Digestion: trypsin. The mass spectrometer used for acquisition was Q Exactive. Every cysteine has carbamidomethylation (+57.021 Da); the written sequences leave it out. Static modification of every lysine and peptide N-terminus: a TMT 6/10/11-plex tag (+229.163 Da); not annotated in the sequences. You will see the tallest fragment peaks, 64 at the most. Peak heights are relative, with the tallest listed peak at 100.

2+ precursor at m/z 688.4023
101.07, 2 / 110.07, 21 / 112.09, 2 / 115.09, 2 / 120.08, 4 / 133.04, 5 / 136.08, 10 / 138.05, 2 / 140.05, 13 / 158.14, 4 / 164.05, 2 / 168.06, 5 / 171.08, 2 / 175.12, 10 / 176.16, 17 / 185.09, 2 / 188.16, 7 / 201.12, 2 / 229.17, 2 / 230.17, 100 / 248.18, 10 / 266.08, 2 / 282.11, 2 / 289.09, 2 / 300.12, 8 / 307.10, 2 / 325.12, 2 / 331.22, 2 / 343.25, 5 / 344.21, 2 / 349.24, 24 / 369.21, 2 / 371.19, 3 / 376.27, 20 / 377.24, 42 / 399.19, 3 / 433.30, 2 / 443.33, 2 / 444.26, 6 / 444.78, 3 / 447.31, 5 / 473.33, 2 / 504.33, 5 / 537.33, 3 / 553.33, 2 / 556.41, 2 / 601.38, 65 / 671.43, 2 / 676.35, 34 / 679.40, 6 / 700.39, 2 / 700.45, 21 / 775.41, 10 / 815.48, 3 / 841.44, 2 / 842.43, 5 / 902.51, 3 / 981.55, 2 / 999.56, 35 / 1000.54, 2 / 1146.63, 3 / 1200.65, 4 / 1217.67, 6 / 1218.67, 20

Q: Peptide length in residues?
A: 9 amino acid residues.

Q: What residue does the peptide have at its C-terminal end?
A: K = lysine.

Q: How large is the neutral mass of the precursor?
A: 1374.790 Da [(m/z − 1.00728) × 2].

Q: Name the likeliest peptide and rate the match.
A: FPSDVPGAK
Certainty: secure
Close rivals: nothing close

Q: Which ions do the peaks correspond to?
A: [(120.08, "imm F"), (185.09, "int. PS"), (230.17, "whole tag"), (282.11, "int. PSD-H2O"), (300.12, "int. PSD"), (349.24, "a1+"), (376.27, "y1+"), (377.24, "b1+"), (399.19, "int. PSDV"), (447.31, "y2+"), (504.33, "y3+"), (601.38, "y4+"), (676.35, "b4+"), (679.40, "precursor-H2O++"), (700.45, "y5+"), (775.41, "b5+"), (815.48, "y6+"), (902.51, "y7+"), (981.55, "y8-H2O+"), (999.56, "y8+"), (1000.54, "b8+")]

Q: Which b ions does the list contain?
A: b1, b4, b5 and b8.

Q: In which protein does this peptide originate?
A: thioredoxin-disulfide reductase (NADPH) (NEMVEDRAFT_v1g88954, A7RPR5), residues 155 to 163.

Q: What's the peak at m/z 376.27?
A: That's y1+ at m/z 376.27, in other words the last residue (K), charge 1+.

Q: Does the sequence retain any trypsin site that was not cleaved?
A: Count: 0.